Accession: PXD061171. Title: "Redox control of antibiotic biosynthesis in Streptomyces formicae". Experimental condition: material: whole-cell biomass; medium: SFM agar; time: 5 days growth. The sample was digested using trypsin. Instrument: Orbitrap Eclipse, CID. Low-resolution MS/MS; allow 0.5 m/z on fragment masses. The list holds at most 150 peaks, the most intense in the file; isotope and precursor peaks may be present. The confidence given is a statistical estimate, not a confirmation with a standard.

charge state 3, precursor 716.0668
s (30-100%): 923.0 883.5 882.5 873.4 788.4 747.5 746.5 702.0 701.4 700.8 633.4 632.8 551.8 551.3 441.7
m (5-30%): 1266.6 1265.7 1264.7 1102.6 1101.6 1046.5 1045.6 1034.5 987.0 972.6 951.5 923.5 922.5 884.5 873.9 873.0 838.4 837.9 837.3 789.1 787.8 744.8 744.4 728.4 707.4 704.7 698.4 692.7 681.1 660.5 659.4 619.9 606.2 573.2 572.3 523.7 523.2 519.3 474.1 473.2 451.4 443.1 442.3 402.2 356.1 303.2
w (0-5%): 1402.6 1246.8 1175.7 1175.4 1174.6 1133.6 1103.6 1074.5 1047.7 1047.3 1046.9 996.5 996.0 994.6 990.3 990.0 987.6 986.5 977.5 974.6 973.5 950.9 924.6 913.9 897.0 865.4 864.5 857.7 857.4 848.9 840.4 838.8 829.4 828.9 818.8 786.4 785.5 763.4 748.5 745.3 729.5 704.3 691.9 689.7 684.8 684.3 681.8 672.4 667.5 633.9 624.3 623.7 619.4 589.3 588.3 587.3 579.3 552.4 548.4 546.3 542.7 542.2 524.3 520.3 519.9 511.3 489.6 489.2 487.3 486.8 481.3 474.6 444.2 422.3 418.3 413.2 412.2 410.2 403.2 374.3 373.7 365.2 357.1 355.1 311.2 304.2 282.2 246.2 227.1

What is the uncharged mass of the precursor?
The value is 2145.179 Da, the product of (m/z − 1.00728) and 3.

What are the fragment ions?
303.2 [y3], 402.2 [y4], 403.2 [y4 isotope], 418.3 [b1], 441.7 [y9²⁺], 473.2 [y5], 474.1 [y5 isotope], 523.2 [y10²⁺], 546.3 [b3], 551.3 [b8²⁺], 572.3 [y6], 632.8 [b9²⁺], 659.4 [b4], 660.5 [b4 isotope], 701.4 [y13²⁺], 744.4 [y14²⁺], 746.5 [b5], 747.5 [b5 isotope], 785.5 [y8], 787.8 [b12²⁺], 837.9 [b13²⁺], 873.4 [b14²⁺], 882.5 [y9], 883.5 [y9 isotope], 923.0 [b15²⁺], 972.6 [b7], 973.5 [b7 isotope], 1045.6 [y10], 1046.5 [y10 isotope], 1101.6 [b8], 1102.6 [b8 isotope], 1174.6 [y11], 1264.7 [b9], 1265.7 [b9 isotope]

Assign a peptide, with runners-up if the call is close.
{"[TMTpro]-LAGLSPEEYPNVVAVGAR": "secure, 99%"}